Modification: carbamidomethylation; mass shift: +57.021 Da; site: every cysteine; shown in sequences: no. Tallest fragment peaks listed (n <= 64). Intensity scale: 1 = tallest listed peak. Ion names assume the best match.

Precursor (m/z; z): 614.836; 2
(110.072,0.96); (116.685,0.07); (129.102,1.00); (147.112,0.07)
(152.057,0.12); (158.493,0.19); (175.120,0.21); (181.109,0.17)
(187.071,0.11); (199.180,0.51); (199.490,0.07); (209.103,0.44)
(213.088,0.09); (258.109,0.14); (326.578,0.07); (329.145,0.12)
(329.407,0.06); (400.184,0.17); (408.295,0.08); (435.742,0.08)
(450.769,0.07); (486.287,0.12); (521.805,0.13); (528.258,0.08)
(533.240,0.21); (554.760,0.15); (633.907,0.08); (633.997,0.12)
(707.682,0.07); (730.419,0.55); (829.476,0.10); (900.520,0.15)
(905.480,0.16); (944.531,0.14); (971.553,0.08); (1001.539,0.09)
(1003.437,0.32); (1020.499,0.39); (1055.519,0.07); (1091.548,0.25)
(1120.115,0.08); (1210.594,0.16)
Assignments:
y1 +R 175.120
y7 730.419
y8 +V 829.476
y9 +A 900.520
y9²⁺ 450.769
y10 +A 971.553
y10²⁺ 486.287
y11²⁺ +A 521.805
b2 +DA 187.071
b3 +A 258.109
b4 +A 329.145
b5 +A 400.184
Call: DAAAAVGKAVAER - 99%
Mods: none | Calculated mass: 1227.6571 Da | Share of listed intensity explained: 24% | Backbone bonds with an ion: 6 of 12 | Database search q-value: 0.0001 | Species: Escherichia coli | Order not fixed by the main ion series: D1-A2, G7-E12

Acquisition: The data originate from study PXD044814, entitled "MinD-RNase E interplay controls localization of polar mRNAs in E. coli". Sample origin: Escherichia coli. Sample conditions: strain: chi1488 (minicell-producing); material: minicells (cell poles); extract: anti-GFP pull-down of MS2-GFP-bound RNA, on-bead tryptic digest. Peptides were produced with trypsin as the protease. Data acquired on Q Exactive Plus. Note that fragments of known charge are reported as if singly charged.